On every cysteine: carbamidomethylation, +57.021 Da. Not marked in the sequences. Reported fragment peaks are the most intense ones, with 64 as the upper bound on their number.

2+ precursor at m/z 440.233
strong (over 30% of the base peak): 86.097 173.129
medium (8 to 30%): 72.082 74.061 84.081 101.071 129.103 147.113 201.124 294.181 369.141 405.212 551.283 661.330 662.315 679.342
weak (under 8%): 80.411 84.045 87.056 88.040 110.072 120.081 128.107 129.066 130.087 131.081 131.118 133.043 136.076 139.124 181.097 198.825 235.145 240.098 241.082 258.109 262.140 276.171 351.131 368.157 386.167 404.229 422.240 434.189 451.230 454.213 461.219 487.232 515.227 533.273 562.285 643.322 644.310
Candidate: SLQEQFK
Confidence: 99%
Other possibilities: none in contention
Modifications: none; Formula: C39H62N10O13; Calculated mass: 878.4498 Da; Share of listed intensity explained: 79%; Protein: Nitroreductase family protein (FUT82_08400, A0A0B7H142); Protein positions: 98-104; Measured neutral mass: 878.451 Da; Stretches of unproven order: S1-L2
Ions assigned:
84.05 imm E-H2O
84.08 imm K-NH3
86.10 imm L/I
101.07 imm Q
120.08 imm F
129.10 y1-H2O+
130.09 y1-NH3+
147.11 y1+
173.13 a2+
201.12 b2+
240.10 int(QE-H2O)
258.11 int(QE)
276.17 y2-H2O+
294.18 y2+
368.16 int(QEQ-H2O)
386.17 int(QEQ)
404.23 y3-H2O+
405.21 y3-NH3+
422.24 y3+
533.27 y4-H2O+
551.28 y4+
661.33 y5-H2O+
662.32 y5-NH3+
679.34 y5+

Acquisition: The sample: organism: Treponema phagedenis; material: cell pellet. Enzymatic digestion was performed using trypsin. Mass spectrometer used: Q Exactive.